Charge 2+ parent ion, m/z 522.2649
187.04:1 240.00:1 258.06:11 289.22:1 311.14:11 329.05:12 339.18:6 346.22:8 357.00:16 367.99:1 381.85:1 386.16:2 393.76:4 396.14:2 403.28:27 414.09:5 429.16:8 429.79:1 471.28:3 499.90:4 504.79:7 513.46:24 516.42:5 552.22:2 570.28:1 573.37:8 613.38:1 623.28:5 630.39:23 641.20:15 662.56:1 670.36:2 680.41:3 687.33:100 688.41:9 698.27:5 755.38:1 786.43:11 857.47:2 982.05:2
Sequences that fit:
1. ADAVGGGLGGNR (secure)
Mods: none
Theoretical neutral mass: 1042.5156 Da
Explained intensity: 89%
Cleavages seen: 9 of 11
Source protein: Uncharacterized protein (NPIL_72661, A0A8X6MMH5)
Species: Nephila pilipes
Measured neutral mass: 1042.515 Da
Peptide ends: one end was not made by the enzyme
Order not shown by the fragments: A1-D2, N11-R12
Marked peaks: {"687.33": "y8", "403.28": "y4", "513.46": "parent-H2O 2+", "630.39": "y7", "357.00": "b4", "641.20": "b8", "329.05": "a4 or y3-NH3", "258.06": "b3", "786.43": "y9", "688.41": "y8 13C", "573.37": "y6", "346.22": "y3", "429.16": "y10 2+", "339.18": "b4-H2O", "623.28": "b8-H2O", "414.09": "b5", "516.42": "y5", "698.27": "b9", "393.76": "y9 2+", "680.41": "b9-H2O", "471.28": "b6", "396.14": "b5-H2O", "857.47": "y10", "755.38": "b10", "289.22": "y2"}

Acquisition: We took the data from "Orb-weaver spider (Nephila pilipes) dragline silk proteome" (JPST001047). Sample source (organism): Nephila pilipes. Proteomic characterisation of dragline silk from the orb-weaver spider Nephila pilipes. Three silk samples were each analysed in three repeated injections; there are no experimental groups. Recorded for this sample: material: dragline silk. The digest was prepared with trypsin. The spectra were recorded on LTQ Orbitrap. Fragment masses are of low resolution, good to about 0.5 m/z.